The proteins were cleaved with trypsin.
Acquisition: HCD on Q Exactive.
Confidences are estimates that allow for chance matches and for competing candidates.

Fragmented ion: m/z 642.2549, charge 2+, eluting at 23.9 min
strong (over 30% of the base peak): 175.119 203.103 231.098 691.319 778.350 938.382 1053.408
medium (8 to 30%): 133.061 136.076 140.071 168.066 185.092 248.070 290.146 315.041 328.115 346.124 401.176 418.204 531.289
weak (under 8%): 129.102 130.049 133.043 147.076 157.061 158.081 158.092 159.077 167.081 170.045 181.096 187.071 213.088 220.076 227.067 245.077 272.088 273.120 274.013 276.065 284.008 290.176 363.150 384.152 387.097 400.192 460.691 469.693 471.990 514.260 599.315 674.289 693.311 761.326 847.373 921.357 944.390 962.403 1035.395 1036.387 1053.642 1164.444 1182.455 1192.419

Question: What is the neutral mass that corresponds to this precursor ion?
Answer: 1282.495 Da, the result of (m/z minus 1.00728) times 2.

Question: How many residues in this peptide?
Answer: It contains 10 residues.

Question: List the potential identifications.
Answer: TEDC[+57.0215]SC[+57.0215]LQDR
Probability correct: 0.99

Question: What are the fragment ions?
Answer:
| m/z | ion |
|---|---|
| 133.043 | imm. C(cam) |
| 158.092 | y(1)-NH3 |
| 175.119 | y(1) |
| 203.103 | a(2) |
| 213.088 | b(2)-H2O |
| 220.076 | internal C[+57.0215]S-CO |
| 227.067 | internal ED-H2O |
| 231.098 | b(2) |
| 245.077 | internal ED |
| 248.070 | internal C[+57.0215]S |
| 273.120 | y(2)-NH3 |
| 276.065 | internal DC[+57.0215] |
| 290.146 | y(2) |
| 328.115 | b(3)-H2O |
| 346.124 | b(3) |
| 400.192 | y(3)-H2O |
| 401.176 | y(3)-NH3 |
| 418.204 | y(3) |
| 460.691 | y(7)-H2O^2+ |
| 469.693 | y(7)^2+ |
| 514.260 | y(4)-NH3 |
| 531.289 | y(4) |
| 674.289 | y(5)-NH3 |
| 691.319 | y(5) |
| 761.326 | y(6)-NH3 |
| 778.350 | y(6) |
| 921.357 | y(7)-NH3 |
| 938.382 | y(7) |
| 1035.395 | y(8)-H2O |
| 1036.387 | y(8)-NH3 |
| 1053.408 | y(8) |
| 1164.444 | y(9)-H2O |
| 1182.455 | y(9) |

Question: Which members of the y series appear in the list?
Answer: y1, y2, y3, y4, y5, y6, y7, y8 and y9.